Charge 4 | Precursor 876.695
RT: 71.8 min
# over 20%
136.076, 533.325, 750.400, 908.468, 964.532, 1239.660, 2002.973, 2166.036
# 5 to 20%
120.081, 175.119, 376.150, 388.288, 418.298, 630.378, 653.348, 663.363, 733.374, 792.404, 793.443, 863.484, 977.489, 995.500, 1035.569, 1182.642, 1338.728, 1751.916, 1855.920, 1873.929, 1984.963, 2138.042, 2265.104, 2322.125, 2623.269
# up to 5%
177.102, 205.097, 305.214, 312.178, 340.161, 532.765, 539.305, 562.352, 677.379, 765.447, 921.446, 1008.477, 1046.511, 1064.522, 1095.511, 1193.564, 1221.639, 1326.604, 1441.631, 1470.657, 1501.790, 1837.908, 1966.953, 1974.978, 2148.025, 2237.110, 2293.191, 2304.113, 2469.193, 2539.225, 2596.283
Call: [TMTpro]-LDPYDSSEDDK[TMTpro]EYVGFATLPNQVHR [firm]
Chemical formula: C143[13C]14H237N35[15N]4O51; Theoretical neutral mass: 3502.7502 Da; Share of listed intensity explained: 93%; From protein: Septin-4 (Septin4, A0A096MJN4); Location: 93-117; Stretches of unproven order: S7-E8, Q22-V23
Peak assignments:
750.40 → y6
2002.97 → b12
533.33 → b2
2166.04 → b13
1239.66 → y11
908.47 → b5
136.08 → immonium Y
964.53 → y8
2322.13 → b15
1035.57 → y9
2265.10 → b14
863.48 → y7
793.44 → b4
1873.93 → b11
630.38 → b3
120.08 → immonium F
995.50 → b6
792.40 → int EDDK[TMTpro]
376.15 → int DPY
1984.96 → b12-H2O
1338.73 → y12
733.37 → y6-NH3
175.12 → y1
418.30 → b1
2138.04 → a13
2623.27 → b18-H2O
1182.64 → y10
977.49 → b6-H2O
653.35 → y5
663.36 → int DDK[TMTpro]
1855.92 → b11-H2O
2469.19 → b16
305.21 → cleaved tag
1974.98 → a12
1064.52 → b7-H2O
677.38 → int DK[TMTpro]E
312.18 → y2
1221.64 → y11-H2O
177.10 → int GF-CO
562.35 → int K[TMTpro]E
2148.03 → b13-H2O
2237.11 → a14
765.45 → a4
1193.56 → b8-H2O
1441.63 → b10
2293.19 → y17
2596.28 → y20
539.31 → y4
340.16 → int PNQ
1326.60 → b9
1501.79 → y13
2304.11 → b15-H2O
205.10 → int GF

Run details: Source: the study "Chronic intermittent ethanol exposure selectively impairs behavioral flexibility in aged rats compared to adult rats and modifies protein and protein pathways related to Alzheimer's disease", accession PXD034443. The sample is from Rattus norvegicus. Experimental condition: material: hippocampus; time: young adult (8 weeks old at start); tmt mix: ethanol gavage and water gavage rats; fraction: 20. Protease for the digest: trypsin. These spectra were measured on Q Exactive HF.